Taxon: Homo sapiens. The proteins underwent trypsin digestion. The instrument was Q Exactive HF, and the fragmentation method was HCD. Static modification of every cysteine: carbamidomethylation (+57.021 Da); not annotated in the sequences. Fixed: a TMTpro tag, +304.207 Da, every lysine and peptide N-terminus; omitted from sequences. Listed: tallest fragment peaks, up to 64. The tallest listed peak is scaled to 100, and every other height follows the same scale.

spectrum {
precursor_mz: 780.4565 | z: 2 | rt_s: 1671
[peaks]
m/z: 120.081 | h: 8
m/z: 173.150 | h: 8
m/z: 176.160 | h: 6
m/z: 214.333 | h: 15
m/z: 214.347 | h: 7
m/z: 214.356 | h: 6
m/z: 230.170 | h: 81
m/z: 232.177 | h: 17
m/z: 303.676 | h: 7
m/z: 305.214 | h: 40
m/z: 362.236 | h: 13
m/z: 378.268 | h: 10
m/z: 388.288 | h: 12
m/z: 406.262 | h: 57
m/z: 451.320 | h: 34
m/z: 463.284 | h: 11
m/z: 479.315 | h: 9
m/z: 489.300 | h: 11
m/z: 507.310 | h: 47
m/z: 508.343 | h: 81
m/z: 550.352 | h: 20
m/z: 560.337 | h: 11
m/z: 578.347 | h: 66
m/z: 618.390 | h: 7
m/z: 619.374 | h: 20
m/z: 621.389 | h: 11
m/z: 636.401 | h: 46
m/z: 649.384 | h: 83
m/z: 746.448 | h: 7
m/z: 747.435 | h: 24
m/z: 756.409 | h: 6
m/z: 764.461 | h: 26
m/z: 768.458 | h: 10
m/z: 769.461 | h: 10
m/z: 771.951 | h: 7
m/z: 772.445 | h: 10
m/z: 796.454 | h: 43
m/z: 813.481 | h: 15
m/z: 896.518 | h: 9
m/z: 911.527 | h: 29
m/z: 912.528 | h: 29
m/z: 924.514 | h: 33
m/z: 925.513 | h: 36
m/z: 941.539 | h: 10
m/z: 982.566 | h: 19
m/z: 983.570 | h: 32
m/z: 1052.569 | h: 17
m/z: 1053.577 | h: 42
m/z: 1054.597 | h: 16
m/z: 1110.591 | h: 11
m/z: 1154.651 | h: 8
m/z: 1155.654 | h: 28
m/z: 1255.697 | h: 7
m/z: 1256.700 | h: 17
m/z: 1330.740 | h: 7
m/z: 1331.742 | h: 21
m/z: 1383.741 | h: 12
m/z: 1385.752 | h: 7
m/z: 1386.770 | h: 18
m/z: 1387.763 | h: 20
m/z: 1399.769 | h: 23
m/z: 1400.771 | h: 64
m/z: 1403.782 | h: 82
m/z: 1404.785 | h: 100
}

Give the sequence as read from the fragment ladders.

Precursor m/z 780.4565 at 2+ works out to 1558.898 Da neutral mass.

y fragments, read from the C-terminus, starting with one water and one proton (19.018):
y1 451.320: +432.302 = K(+304.21)
y2 508.343: +57.023 = G
y3 636.401: +128.058 = Q
y4 764.461: +128.060 = Q
y5 911.527: +147.066 = F
y6 982.566: +71.039 = A
y8 1154.651: +172.085 = a gap (could be A + T, in either order)
MH+ exceeds the last y ion by 405.25, corresponding to T with the terminal +304.21

b series, read from the N-terminus, starting from a proton (1.007):
b1 406.262: +405.255 = T with the terminal +304.21
b2 507.310: +101.048 = T
b3 578.347: +71.037 = A
b4 649.384: +71.037 = A
b5 796.454: +147.070 = F
b6 924.514: +128.060 = Q
b7 1052.569: +128.055 = Q
Subtract the last b ion from the whole peptide (MH+, less water): 489.33 = a gap (could be G + K(+304.21), in either order)

The match is the peptide TTAAFQQGK. Its calculated mass is 1558.896 Da.

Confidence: very high, 99%
Assignments: {"451.320": "y(1)", "508.343": "y(2)", "636.401": "y(3)", "764.461": "y(4)", "911.527": "y(5)", "982.566": "y(6)", "1154.651": "y(8)", "406.262": "b(1)", "507.310": "b(2)", "578.347": "b(3)", "649.384": "b(4)", "796.454": "b(5)", "924.514": "b(6)", "1052.569": "b(7)", "618.390": "y(3)-H2O", "619.374": "y(3)-NH3", "746.448": "y(4)-H2O", "747.435": "y(4)-NH3", "489.300": "b(2)-H2O", "560.337": "b(3)-H2O", "378.268": "a(1)", "479.315": "a(2)", "550.352": "a(3)", "621.389": "a(4)", "768.458": "a(5)", "896.518": "a(6)", "120.081": "Imm-F", "305.214": "tag ion", "912.528": "y(5) M+1", "925.513": "b(6) M+1"}